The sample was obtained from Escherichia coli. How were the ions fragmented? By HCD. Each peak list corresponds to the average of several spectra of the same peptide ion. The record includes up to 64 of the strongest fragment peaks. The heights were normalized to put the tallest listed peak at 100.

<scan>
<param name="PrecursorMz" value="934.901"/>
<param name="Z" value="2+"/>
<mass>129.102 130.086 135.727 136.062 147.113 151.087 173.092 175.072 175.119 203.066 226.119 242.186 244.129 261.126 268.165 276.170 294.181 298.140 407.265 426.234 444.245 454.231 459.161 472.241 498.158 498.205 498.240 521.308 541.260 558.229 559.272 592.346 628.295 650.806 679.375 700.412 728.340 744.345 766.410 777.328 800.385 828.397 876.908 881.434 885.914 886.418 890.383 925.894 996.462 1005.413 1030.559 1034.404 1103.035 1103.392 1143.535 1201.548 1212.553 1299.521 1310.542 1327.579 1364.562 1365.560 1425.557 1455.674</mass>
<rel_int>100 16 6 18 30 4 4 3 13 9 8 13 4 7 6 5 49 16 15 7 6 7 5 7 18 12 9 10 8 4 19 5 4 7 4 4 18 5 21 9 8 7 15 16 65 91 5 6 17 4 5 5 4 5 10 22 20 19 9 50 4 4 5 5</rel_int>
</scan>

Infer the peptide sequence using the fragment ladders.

The precursor at m/z 934.901 with charge 2+ has a neutral mass of 1867.787 Da.

From the C-terminus, the y series, with water plus one proton (19.018) as its origin:
y1 147.113: +128.095 = K
y2 294.181: +147.068 = F
y3 407.265: +113.084 = L/I
y4 521.308: +114.043 = N
y5 592.346: +71.038 = A
y6 679.375: +87.029 = S
y7 766.410: +87.035 = S
y8 881.434: +115.024 = D
y9 996.462: +115.028 = D
y10 1143.535: +147.073 = F
y? 1425.557: +282.022 = a gap (residues unknown)
Between the last y ion and the whole peptide (MH+): 443.24 = a gap (residues unknown)

From a start of one proton (1.007), the b ions read from the N-terminal end:
b2 203.066: +202.059 = a gap that could be A + M, or C + V, or D + S
b4 444.245: +241.179 = a gap that could be K + L/I
b5 559.272: +115.027 = D
b? 1103.392: +544.120 = a gap (residues unknown)

Across the two ladders, b 559.272 to the complement of y 1143.535: 166.99 = S(+79.97)

Partial sequence: <202.059><241.179>DS(ph)FDDSSANLFK. Read L as L or I.

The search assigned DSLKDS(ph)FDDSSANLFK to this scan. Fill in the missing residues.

202.059 = DS (calculated 202.059)
241.179 = LK (calculated 241.179)
Peptide mass: 1867.788 Da (calculated).

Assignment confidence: 99%
Marked peaks:
147.113	y1
294.181	y2
407.265	y3
521.308	y4
592.346	y5
679.375	y6
766.410	y7
881.434	y8
996.462	y9
1143.535	y10
1425.557	y12
777.328	y13^2
203.066	b2
444.245	b4
559.272	b5
1103.392	b9
129.102	y1-H2O
130.086	y1-NH3
276.170	y2-H2O
1212.553	y11-H3PO4
1327.579	y12-H3PO4
1455.674	y13-H3PO4
728.340	y13-H3PO4^2
828.397	y15-H3PO4^2
298.140	b3-H2O
426.234	b4-H2O
541.260	b5-H2O
628.295	b6-H3PO4
890.383	b8-H3PO4
1005.413	b9-H3PO4
1364.562	b13-H3PO4
175.072	a2
885.914	precursor-H3PO4^2
925.894	precursor-H2O^2
242.186	int LK
244.129	int KD
886.418	precursor-H3PO4^2 M+1
1365.560	b13-H3PO4 M+1